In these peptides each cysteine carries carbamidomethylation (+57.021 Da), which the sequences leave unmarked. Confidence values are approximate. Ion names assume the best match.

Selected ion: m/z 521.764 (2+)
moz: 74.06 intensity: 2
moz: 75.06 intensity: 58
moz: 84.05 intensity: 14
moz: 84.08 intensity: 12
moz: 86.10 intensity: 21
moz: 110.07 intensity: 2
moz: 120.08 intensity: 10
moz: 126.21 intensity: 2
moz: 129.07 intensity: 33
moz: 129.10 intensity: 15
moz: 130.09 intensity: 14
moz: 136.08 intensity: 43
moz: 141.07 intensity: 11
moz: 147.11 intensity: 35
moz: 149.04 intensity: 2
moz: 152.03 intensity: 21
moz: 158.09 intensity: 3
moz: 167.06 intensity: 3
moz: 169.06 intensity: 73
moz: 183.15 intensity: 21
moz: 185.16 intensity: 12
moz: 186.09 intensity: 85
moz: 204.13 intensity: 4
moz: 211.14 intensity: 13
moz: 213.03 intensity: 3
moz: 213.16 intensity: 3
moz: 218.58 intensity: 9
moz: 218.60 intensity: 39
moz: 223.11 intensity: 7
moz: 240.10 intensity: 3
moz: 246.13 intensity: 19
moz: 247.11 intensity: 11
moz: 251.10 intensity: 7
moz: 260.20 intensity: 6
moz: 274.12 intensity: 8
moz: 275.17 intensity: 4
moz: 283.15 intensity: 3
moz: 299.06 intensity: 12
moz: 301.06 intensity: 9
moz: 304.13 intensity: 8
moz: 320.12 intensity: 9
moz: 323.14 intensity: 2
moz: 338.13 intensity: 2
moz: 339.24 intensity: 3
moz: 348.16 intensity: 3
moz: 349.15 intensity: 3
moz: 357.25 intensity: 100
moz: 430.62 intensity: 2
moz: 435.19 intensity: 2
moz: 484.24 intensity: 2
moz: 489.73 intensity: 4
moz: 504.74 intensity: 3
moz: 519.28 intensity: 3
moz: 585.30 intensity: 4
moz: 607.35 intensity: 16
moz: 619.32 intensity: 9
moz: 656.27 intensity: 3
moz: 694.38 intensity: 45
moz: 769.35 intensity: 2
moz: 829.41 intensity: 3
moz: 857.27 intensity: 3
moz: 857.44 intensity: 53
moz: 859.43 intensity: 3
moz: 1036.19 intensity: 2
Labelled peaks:
357.25 y3
186.09 b2
169.06 b2-NH3
857.44 y7
694.38 y6
136.08 imm(Y)
147.11 y1
86.10 imm(L/I)
183.15 int(PI-CO)
607.35 y5
129.10 y1-H2O
84.05 imm(Q-NH3)
130.09 y1-NH3
211.14 int(PI)
84.08 imm(K-NH3)
320.12 int(YSS-H2O)
223.11 int(YS-CO)
251.10 int(YS)
260.20 y2
349.15 b3
348.16 int(SYP)
158.09 a2
339.24 y3-H2O
338.13 int(YSS)
435.19 int(SSYP)
484.24 y8-H2O(2+)
Peptide: GQYSSYPIK, 99%
Mods: none | Explained intensity: 64% | Bond coverage: 6 of 8 | Residues the ladder does not order: G1-Q2, S5-Y6

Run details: Source species: Drosophila melanogaster. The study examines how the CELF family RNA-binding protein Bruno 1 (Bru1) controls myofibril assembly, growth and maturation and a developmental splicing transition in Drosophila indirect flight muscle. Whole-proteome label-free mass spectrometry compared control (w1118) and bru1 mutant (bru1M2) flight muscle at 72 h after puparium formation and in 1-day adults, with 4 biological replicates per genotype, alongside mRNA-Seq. Sample conditions: material: flight muscle. The digestion used trypsin. MS/MS on Q Exactive HF, fragmentation by HCD.